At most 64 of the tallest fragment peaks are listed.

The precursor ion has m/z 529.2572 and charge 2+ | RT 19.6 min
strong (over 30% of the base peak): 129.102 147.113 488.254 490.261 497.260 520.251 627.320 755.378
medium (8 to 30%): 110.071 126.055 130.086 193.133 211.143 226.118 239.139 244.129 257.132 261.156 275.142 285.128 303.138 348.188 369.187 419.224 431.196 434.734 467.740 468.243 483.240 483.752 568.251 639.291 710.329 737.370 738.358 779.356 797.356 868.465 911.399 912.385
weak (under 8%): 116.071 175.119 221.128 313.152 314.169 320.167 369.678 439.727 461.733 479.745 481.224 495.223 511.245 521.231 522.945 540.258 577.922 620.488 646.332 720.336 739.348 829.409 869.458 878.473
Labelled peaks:
* 147.113 = y1 +K
* 261.156 = y2 +N
* 348.188 = y3 +S
* 419.224 = y4 +A
* 490.261 = y5 +A
* 627.320 = y6 +H
* 314.169 = y6++
* 755.378 = y7 +Q
* 868.465 = y8 +L
* 434.734 = y8++
* 303.138 = b2 +(+42.01)-M(+15.99)L
* 431.196 = b3 +Q
* 568.251 = b4 +H
* 639.291 = b5 +A
* 710.329 = b6 +A
* 797.356 = b7 +S
* 911.399 = b8 +N
* 129.102 = y1-H2O
* 130.086 = y1-NH3
* 244.129 = y2-NH3
* 737.370 = y7-H2O
* 738.358 = y7-NH3
* 369.187 = y7-H2O++
* 369.678 = y7-NH3++
* 239.139 = b2-CH4SO
* 285.128 = b2-H2O
* 646.332 = b6-CH4SO
* 779.356 = b7-H2O
* 275.142 = a2
* 540.258 = a4
* 497.260 = prec-CH4SO++
* 520.251 = prec-H2O++
* 110.071 = imm(H)
Best match: (+42.01)-M(+15.99)LQHAASNK
Probability: 0.99
PTMs: acetylation on the N-terminus and oxidation on M1; Molecular formula: C43H72N14O15S; Error: -2.3 ppm; From protein: Ras GTPase-activating-like protein IQGAP1 (IQGAP1, P46940); Precursor neutral mass: 1056.500 Da

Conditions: The analysed material came from Homo sapiens. The digesting enzyme was trypsin. Precursors were fragmented using HCD.